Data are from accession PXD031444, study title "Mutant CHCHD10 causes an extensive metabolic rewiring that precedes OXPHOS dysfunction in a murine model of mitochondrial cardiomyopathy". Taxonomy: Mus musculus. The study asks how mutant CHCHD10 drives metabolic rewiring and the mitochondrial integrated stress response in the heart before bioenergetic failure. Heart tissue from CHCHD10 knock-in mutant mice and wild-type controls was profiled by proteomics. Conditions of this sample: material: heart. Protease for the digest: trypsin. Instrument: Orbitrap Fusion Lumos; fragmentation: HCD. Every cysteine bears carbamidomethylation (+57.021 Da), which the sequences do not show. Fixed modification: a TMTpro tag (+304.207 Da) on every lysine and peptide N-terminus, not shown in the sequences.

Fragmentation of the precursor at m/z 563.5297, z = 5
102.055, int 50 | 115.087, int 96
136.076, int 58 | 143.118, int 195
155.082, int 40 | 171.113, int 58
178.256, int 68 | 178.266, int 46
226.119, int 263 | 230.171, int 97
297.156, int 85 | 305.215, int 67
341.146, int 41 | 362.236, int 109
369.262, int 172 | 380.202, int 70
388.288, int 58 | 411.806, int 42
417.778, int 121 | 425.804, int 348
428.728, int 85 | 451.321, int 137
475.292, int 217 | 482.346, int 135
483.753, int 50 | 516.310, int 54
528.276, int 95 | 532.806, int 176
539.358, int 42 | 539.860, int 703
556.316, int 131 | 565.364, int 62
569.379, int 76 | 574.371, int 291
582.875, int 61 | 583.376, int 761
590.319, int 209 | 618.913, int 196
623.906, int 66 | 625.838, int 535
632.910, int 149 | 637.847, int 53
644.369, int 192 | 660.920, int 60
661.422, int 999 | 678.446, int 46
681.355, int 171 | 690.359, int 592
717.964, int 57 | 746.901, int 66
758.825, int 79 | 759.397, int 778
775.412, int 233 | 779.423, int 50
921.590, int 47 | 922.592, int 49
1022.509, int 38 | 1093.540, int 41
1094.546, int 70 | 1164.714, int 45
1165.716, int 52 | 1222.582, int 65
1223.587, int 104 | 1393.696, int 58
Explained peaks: y1+ 451.321, y2+ 565.364, y3+ 678.446, y4++ 417.778, y5++ 475.292, y6++ 532.806, y7++ 590.319, y8++ 625.838, y9++ 690.359, y10++ 746.901, y11++ 775.412, b1++ 369.262, b2++ 425.804, b3++ 482.346, b4++ 539.860, b5++ 583.376, b6++ 632.910, b7++ 661.422, b8++ 717.964, y9-H2O++ 681.355, b5-H2O++ 574.371, b6-H2O++ 623.906, internal GI-CO 143.118, internal GI 171.113, Imm-E 102.055, tag ion 305.215
First choice: KILDSVGIEADDDRLNK
Confidence: very strong, 99%
Monoisotopic mass: 2812.6116 Da
Error: +0.2 ppm
Bonds covered: 16 of 16
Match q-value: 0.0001
Measured neutral mass: 2812.612 Da
Stretches of unproven order: none